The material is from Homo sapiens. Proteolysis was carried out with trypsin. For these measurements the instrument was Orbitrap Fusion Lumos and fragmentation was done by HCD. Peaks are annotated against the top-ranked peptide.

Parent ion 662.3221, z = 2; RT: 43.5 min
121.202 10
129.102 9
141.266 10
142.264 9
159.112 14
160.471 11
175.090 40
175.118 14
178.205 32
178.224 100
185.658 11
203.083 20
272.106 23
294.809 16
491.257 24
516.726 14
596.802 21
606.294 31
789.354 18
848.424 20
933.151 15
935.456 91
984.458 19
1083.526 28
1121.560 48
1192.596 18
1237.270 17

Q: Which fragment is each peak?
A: y4 = 491.257, y5 +D = 606.294, y6 +K(gg) = 848.424, y7 +S = 935.456, y9 +SV = 1121.560, y10 +A = 1192.596, y10^2 = 596.802, b2 +MA = 203.083, y1-H2O = 129.102, b3-H2O = 272.106, a2 = 175.090

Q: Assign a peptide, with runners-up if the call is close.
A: MASVSK(gg)DGTWK (0.99)

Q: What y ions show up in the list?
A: y4, y5, y6, y7, y9 and y10.

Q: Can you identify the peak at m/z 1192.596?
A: The signal at m/z 1192.596 corresponds to y10, namely the last 10 residues (ASVSKDGTWK), charge 1+.